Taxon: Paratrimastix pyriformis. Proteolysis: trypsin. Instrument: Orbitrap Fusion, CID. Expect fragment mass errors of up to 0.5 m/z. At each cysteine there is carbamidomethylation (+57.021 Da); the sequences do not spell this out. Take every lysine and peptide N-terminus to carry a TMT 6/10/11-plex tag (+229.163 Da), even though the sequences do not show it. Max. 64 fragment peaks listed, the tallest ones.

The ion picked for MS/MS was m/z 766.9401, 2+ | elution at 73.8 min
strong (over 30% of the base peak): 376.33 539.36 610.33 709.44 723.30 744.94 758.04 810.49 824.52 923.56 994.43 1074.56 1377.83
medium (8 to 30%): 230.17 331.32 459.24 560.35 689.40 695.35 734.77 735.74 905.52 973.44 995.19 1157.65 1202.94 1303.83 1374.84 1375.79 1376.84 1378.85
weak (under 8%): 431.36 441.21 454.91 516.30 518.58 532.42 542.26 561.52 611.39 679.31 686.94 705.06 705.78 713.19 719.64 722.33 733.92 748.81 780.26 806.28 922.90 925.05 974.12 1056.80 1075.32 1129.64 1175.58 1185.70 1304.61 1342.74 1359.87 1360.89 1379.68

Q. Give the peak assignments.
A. [(376.33, "y1"), (539.36, "y2"), (610.33, "y3"), (709.44, "y4"), (810.49, "y5"), (973.44, "y6"), (1074.56, "y7"), (1202.94, "y8"), (331.32, "b1"), (459.24, "b2"), (560.35, "b3"), (723.30, "b4"), (824.52, "b5"), (923.56, "b6"), (994.43, "b7"), (1157.65, "b8"), (1056.80, "y7-H2O"), (1185.70, "y8-NH3"), (441.21, "b2-H2O"), (542.26, "b3-H2O"), (905.52, "b6-H2O"), (431.36, "a2"), (532.42, "a3"), (695.35, "a4"), (1129.64, "a8"), (758.04, "prec-H2O++"), (561.52, "b3 isotope"), (611.39, "y3 isotope")]

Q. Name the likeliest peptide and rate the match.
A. TQTYTVAYK
Confidence in the match: very high, 99%

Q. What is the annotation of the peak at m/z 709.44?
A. The ion y4 gives the peak at m/z 709.44; it corresponds to the last 4 residues (VAYK), charge 1+.

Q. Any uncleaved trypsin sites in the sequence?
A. None were missed.

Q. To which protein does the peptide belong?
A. Uncharacterized protein (PAPYR_5081, A0ABQ8UQP4), residues 14 to 22.